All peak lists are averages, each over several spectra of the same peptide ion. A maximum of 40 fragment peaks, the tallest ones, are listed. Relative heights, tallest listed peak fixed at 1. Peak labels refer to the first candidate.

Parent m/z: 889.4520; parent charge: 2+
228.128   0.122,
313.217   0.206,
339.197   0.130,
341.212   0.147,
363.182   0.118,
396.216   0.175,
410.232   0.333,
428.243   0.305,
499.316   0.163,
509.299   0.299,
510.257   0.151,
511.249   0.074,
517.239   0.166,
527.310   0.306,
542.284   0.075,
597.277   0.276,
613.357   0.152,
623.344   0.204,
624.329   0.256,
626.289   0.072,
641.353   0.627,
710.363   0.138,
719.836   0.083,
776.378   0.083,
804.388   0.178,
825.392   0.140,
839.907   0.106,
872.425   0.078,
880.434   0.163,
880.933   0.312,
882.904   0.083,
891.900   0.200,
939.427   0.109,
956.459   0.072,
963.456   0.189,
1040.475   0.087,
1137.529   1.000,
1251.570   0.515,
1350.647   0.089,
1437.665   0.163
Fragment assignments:
y3	363.182
y4	510.257
y5	597.277
y6	710.363
y7	825.392
y8	939.427
y9	1040.475
y10	1137.529
y11	1251.570
y11 2+	626.289
y12	1350.647
y13	1437.665
y15 2+	804.388
y16 2+	839.907
b3	228.128
b4	341.212
b5	428.243
b6	527.310
b7	641.353
b5-H2O	410.232
b6-H2O	509.299
b7-H2O	623.344
b7-NH3	624.329
a4	313.217
a6	499.316
a7	613.357
parent-H2O 2+	880.434
parent-NH3 2+	880.933
Proposed peptide: VAGLSVNPTNDLSFESK
P(correct): 99%
Close rivals: none
Bond coverage: 14 of 16 | Residues whose order the peaks leave open: E15-K17

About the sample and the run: Origin (species): Zea mays. Fragmentation was carried out by CID.